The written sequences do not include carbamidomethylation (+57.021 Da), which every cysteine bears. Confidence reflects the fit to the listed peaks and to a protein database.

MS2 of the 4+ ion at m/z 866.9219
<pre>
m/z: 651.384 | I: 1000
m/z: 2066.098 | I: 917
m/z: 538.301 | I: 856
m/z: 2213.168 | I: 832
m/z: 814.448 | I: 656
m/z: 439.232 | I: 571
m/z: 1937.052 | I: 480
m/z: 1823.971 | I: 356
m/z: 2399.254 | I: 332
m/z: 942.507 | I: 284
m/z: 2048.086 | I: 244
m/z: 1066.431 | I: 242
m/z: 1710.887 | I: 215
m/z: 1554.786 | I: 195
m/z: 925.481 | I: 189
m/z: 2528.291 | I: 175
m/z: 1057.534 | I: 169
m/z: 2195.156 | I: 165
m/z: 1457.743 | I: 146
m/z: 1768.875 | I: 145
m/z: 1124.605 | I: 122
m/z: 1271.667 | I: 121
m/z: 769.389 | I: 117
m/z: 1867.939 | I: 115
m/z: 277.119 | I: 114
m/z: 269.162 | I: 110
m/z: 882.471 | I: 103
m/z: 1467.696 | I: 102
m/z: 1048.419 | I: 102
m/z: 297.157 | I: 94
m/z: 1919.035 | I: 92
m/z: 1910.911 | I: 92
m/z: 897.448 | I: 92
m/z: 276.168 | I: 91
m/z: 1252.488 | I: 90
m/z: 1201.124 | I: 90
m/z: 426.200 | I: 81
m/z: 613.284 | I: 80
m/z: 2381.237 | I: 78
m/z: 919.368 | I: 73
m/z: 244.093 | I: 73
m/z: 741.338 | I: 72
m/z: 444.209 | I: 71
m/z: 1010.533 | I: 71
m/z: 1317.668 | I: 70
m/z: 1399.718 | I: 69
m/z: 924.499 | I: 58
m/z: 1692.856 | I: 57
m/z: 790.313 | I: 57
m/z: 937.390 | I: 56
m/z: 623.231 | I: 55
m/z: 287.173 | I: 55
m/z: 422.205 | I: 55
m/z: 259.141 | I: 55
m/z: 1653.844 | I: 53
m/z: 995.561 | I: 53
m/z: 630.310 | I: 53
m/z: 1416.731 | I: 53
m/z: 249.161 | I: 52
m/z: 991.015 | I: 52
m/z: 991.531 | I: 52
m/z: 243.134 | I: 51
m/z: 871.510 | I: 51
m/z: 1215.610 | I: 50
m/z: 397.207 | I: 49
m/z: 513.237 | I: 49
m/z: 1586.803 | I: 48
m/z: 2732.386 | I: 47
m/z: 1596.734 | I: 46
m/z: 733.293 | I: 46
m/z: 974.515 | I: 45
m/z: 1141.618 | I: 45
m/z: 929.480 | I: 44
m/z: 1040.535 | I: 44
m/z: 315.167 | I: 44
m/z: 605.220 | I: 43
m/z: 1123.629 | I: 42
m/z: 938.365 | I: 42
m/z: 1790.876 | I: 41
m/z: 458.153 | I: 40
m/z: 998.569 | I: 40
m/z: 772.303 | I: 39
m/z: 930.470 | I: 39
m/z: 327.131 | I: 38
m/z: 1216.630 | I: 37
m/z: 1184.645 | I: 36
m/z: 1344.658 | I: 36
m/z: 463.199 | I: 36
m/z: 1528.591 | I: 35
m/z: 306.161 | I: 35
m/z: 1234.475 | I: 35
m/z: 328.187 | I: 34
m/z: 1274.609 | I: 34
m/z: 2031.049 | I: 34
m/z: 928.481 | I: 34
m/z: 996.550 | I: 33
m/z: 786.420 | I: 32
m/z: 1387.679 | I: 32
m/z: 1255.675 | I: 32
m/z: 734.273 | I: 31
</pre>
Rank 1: AGSVESSDGFEWFELLRPLEGTDQYLVYTR
Confidence in the match: 0.99
Also possible: -
Modified residues: none
Elemental formula: C157H230N38O51
Calculated monoisotopic mass: 3463.6572 Da
Precursor error: +0.4 ppm
Explained intensity: 75%
Bonds covered: 21 of 29
Protein match: Heme-degrading monooxygenase HmoB (mhuD, A0ABY3Z7I6)
Protein positions: 44-73
Assigned peaks: 243.134 int EL, 244.093 int DQ, 259.141 y2-NH3+, 276.168 y2+, 277.119 int FE, 287.173 a4+, 297.157 b4-H2O+, 315.167 b4+, 397.207 int PLEG, 422.205 y3-NH3+, 426.200 b5-H2O+, 439.232 y3+, 444.209 b5+, 463.199 int FEW, 513.237 b6-H2O+, 538.301 y4+, 613.284 int PLEGTD, 651.384 y5+, 769.389 y13-NH3++, 814.448 y6+, 924.499 y7-H2O+, 925.481 y7-NH3+, 937.390 b10+, 942.507 y7+, 1048.419 b11-H2O+, 1057.534 y8+, 1066.431 b11+, 1215.610 y10+, 1344.658 y11+, 1457.743 y12+, 1554.786 y13+, 1710.887 y14+, 1823.971 y15+, 1910.911 b17+, 1919.035 y16-H2O+, 1937.052 y16+, 2048.086 y17-H2O+, 2066.098 y17+, 2195.156 y18-H2O+, 2213.168 y18+, 2381.237 y19-H2O+, 2399.254 y19+, 2528.291 y20+, 2732.386 y22+

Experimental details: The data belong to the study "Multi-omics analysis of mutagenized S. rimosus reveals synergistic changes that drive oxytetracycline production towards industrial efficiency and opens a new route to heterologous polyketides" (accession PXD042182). The biological source of the sample is Streptomyces rimosus subsp. rimosus. Sample details: material: cells. enzyme=trypsin. The instrument in this experiment was Q Exactive HF. These are deconvoluted peaks, so an ion of higher charge, the precursor included, can appear at its 1+ m/z.